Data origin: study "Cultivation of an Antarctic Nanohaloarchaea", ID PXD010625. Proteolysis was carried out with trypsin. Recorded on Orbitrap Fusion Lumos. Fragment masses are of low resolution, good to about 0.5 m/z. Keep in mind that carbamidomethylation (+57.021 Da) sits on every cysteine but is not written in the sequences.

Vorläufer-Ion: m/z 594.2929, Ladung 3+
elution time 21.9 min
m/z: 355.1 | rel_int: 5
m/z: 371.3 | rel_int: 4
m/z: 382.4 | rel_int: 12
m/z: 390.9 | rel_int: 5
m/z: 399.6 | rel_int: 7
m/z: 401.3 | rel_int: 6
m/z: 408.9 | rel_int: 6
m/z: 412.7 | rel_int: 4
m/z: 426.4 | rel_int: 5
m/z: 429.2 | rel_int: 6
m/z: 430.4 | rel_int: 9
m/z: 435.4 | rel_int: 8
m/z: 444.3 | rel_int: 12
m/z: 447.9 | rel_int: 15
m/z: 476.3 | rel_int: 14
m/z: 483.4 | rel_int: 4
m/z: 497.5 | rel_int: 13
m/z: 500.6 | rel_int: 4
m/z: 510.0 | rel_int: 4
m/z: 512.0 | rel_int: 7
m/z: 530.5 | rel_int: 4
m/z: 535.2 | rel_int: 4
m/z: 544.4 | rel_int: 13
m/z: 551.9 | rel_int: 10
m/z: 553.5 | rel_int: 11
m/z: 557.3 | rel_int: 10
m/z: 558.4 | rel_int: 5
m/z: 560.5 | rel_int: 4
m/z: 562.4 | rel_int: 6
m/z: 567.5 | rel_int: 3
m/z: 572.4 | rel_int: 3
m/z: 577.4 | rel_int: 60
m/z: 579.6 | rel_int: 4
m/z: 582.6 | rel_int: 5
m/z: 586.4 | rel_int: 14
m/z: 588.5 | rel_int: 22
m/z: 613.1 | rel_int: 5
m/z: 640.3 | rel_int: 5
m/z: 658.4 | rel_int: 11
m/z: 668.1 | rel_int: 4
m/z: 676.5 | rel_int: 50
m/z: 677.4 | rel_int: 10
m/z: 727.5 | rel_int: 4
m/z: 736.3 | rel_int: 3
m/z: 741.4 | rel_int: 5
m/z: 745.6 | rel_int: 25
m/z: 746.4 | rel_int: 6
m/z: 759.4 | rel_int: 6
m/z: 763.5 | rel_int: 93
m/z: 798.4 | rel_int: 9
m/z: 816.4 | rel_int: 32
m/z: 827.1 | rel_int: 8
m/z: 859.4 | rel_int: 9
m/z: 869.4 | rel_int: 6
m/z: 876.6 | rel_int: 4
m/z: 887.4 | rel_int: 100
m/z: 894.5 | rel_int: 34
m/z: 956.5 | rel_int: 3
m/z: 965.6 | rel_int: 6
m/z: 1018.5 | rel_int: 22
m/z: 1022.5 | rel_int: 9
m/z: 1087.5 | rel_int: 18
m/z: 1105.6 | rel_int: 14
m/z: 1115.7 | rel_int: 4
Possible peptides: {"GAYHGATTGAMSVTSNKK": 0.99}
Elemental formula: C74H121N23O26S
Order not fixed by the main ion series: G1-A2, G5-A6, S15-K18
What each peak is: y4+ at 476.3, y5+ +T at 577.4, y6+ +V at 676.5, y7+ +S at 763.5, y7++ at 382.4, y8+ +M at 894.5, y8++ at 447.9, y9+ +A at 965.6, y9++ at 483.4, y10+ +G at 1022.5, y10++ at 512.0, y11++ +T at 562.4, y15++ at 745.6, y15+++ at 497.5, y16++ +Y at 827.1, y16+++ at 551.9, b4+ at 429.2, b6+ +GA at 557.3, b8+ +TT at 759.4, b9+ +G at 816.4, b10+ +A at 887.4, b10++ at 444.3, b11+ +M at 1018.5, b12+ +S at 1105.6, y3-H2O+ at 371.3, y8-H2O+ at 876.6, b7-H2O+ at 640.3, b8-H2O+ at 741.4, b9-H2O+ at 798.4, b10-H2O+ at 869.4, b10-H2O++ at 435.4, b12-H2O+ at 1087.5, b12-H2O++ at 544.4, b12++ or y11-H2O++ at 553.5, b7+ or y6-H2O+ at 658.4, prec-H2O+++ at 588.5, y6+ iso1 at 677.4